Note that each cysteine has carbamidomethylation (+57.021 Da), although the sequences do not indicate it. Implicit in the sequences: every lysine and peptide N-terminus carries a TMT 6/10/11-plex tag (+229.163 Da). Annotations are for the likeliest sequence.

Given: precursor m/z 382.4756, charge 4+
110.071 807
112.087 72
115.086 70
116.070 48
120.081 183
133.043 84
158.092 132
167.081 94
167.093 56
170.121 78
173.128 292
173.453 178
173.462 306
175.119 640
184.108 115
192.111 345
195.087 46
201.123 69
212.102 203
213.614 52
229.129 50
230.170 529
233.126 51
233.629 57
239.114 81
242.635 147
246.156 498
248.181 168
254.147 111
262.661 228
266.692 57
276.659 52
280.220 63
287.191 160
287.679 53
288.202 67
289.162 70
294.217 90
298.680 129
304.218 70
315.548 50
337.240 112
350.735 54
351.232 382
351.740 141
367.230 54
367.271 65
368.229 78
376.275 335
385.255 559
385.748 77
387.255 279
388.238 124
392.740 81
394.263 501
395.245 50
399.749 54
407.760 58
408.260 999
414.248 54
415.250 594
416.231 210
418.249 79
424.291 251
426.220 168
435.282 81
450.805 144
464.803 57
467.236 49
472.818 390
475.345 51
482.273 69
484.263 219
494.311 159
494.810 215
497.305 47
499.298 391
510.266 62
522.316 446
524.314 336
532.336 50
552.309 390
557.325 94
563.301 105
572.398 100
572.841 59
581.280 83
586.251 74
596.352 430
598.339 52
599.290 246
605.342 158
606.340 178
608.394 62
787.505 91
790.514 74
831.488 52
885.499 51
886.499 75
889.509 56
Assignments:
m/z 175.119: y(1) +R
m/z 246.156: y(2) +A
m/z 192.111: y(3)++ +H
m/z 484.263: y(4) +T
m/z 242.635: y(4)++
m/z 599.290: y(5) +D
m/z 294.217: b(1)++ +K
m/z 408.260: b(3)++ +NN
m/z 464.803: b(4)++ +I
m/z 522.316: b(5)++ +D
m/z 572.841: b(6)++ +T
m/z 158.092: y(1)-NH3
m/z 229.129: y(2)-NH3
m/z 467.236: y(4)-NH3
m/z 233.629: y(4)-H2O++
m/z 581.280: y(5)-H2O
m/z 399.749: b(3)-NH3++
m/z 110.071: imm. H
m/z 112.087: imm. R-NH3
m/z 230.170: tag ion
Match: KNNIDTHAR
Estimated confidence: 99%
Modifications: only the fixed ones | Formula: C59[13C]8H113N19[15N]2O19 | Monoisotopic mass: 1525.8731 Da | Source protein: Nardilysin (NRDC, O43847) | Protein's organism: Homo sapiens | Residues the ladder does not order: none
Probably co-isolated: GQHPNPLR/3 at m/z 383.22, with y(2) 288.202, y(3) 385.255, b(2) 415.250, y(4) 499.298, b(3) 552.309, y(5) 596.352

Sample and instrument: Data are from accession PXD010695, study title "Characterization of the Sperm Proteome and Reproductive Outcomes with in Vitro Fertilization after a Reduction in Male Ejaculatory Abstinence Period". Sample: Homo sapiens. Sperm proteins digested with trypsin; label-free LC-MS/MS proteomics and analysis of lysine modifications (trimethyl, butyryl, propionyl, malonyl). Conditions of this sample: material: sperm from semen; clinical group: normal. Proteolysis was carried out with trypsin. Instrument used: Orbitrap Fusion. Fragmentation used: HCD.